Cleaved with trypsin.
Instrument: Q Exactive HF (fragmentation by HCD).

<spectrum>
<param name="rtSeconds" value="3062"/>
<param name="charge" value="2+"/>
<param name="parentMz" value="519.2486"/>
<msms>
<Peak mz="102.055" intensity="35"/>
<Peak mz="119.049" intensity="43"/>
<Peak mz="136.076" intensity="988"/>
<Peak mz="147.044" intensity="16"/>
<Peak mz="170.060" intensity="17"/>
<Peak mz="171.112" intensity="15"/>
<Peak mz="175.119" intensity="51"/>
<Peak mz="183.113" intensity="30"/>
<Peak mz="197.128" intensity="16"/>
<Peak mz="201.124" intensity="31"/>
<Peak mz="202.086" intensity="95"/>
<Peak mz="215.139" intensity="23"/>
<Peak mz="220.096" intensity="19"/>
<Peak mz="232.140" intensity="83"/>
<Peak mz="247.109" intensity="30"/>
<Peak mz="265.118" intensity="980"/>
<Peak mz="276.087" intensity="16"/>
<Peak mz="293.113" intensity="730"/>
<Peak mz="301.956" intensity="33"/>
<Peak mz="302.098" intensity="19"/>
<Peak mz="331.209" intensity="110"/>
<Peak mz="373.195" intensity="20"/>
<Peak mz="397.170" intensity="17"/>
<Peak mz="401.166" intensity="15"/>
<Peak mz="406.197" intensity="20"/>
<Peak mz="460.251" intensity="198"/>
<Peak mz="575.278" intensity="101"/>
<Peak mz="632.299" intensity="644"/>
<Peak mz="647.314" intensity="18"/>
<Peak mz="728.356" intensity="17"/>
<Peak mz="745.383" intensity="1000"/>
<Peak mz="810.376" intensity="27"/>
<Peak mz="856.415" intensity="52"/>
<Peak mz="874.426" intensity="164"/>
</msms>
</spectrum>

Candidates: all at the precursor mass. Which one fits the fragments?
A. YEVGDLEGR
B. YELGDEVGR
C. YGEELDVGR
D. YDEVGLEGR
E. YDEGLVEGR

Final answer: B, YELGDEVGR. How many b and y ions match? 6 for A, 11 for B, 4 for C, 3 for D and 4 for E.

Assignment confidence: secure
Explained peaks: 175.119 = y1+ | 232.140 = y2+ | 331.209 = y3+ | 460.251 = y4+ | 575.278 = y5+ | 632.299 = y6+ | 745.383 = y7+ | 373.195 = y7++ | 874.426 = y8+ | 293.113 = b2+ | 406.197 = b3+ | 728.356 = y7-NH3+ | 856.415 = y8-H2O+ | 265.118 = a2+ | 171.112 = internal-LG | 302.098 = internal-GDE | 401.166 = internal-GDEV | 102.055 = Imm-E | 136.076 = Imm-Y